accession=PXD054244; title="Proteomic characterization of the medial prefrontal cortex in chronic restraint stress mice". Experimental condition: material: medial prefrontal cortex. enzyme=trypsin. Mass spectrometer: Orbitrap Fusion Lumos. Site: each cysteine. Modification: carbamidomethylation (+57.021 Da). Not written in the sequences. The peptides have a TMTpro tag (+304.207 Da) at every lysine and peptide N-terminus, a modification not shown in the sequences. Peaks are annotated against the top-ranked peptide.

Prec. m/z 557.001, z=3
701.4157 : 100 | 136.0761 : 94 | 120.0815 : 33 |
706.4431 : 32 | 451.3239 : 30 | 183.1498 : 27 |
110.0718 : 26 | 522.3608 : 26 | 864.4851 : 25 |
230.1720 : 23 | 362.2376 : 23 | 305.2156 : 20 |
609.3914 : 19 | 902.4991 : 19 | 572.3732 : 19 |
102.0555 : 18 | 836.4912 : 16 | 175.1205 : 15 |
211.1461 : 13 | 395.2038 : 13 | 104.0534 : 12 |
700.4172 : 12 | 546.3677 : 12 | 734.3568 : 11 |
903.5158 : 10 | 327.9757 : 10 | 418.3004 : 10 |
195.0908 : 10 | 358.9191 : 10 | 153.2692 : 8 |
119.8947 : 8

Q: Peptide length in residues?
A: Residue count: 10.

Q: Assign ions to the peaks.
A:
451.32	y1
522.36	y2
609.39	y3
706.44	y4
362.24	b1
572.37	b3
701.42	b4
864.49	b5
836.49	a5
183.15	internal PL-CO
211.15	internal PL
102.06	imm E
136.08	imm Y
305.22	tag ion

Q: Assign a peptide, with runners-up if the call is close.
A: GPLEYVPSAK 0.99

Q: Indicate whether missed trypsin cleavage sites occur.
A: None.

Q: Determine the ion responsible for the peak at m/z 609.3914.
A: The signal at m/z 609.3914 corresponds to y3, namely the last 3 residues (SAK), charge 1+.

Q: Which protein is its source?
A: Major vault protein (Mvp, Q9EQK5), residues 361 to 370.